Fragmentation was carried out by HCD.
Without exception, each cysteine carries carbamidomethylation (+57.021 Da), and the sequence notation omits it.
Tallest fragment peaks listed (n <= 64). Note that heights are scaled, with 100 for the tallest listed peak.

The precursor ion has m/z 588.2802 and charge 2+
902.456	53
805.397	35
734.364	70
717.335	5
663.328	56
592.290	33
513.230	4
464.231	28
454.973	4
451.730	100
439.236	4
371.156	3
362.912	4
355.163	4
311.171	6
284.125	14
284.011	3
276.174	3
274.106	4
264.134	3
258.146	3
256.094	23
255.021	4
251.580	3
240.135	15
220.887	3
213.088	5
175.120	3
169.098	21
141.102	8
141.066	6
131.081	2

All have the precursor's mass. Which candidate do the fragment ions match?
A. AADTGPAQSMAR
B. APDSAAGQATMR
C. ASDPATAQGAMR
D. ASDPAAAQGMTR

D, peptide ASDPAAAQGMTR. b and y ions with a match: 5 for A, 8 for B, 7 for C and 11 for D.

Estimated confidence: 99%
Fragment annotation: 131.081: a2, 141.066: b2-H2O, 141.102: internal PA-CO, 169.098: internal PA, 175.120: y1, 213.088: internal DP, 240.135: internal PAA, 256.094: b3-H2O, 274.106: b3, 284.125: internal DPA, 311.171: internal PAAA, 355.163: internal DPAA, 371.156: b4, 451.730: y9^2+, 464.231: y4, 513.230: b6, 592.290: y5, 663.328: y6, 717.335: y7-NH3, 734.364: y7, 805.397: y8, 902.456: y9